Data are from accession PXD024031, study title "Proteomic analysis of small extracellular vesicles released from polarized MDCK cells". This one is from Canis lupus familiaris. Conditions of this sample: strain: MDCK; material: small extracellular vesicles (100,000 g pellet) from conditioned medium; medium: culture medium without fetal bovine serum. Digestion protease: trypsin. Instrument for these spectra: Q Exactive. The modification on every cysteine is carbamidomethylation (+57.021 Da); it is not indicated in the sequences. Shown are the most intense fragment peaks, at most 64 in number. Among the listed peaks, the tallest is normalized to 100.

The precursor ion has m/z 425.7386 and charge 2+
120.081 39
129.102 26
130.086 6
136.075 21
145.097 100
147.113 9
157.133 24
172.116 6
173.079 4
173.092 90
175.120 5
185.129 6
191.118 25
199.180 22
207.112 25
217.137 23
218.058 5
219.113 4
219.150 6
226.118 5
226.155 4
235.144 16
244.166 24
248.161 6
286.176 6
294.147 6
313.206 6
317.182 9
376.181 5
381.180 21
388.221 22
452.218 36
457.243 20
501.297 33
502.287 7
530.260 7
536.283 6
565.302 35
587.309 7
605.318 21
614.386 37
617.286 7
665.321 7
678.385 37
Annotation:
y1 +K	147.113
y2 +M(ox)	294.147
y3 +S	381.180
y4 +A	452.218
y5 +L	565.302
y6 +L	678.385
b2 +TA	173.092
b3 +L	286.176
y1-H2O	129.102
y1-NH3	130.086
y3-CH4SO	317.182
y4-CH4SO	388.221
y6-CH4SO	614.386
a2	145.097
int. AL-CO	157.133
int. AL	185.129
Top hit: TALLASM(ox)K
Match probability: 0.99
Close rivals: none found
PTMs: oxidation on M7
Formula: C36H67N9O12S
Mass error: -0.4 ppm
Explained intensity: 56%
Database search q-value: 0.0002
From protein: Transcobalamin-2 (TCN2, A0A8C0TJF2)
Position in protein: 277-284
Taxon: Canis lupus
Measured neutral mass: 849.463 Da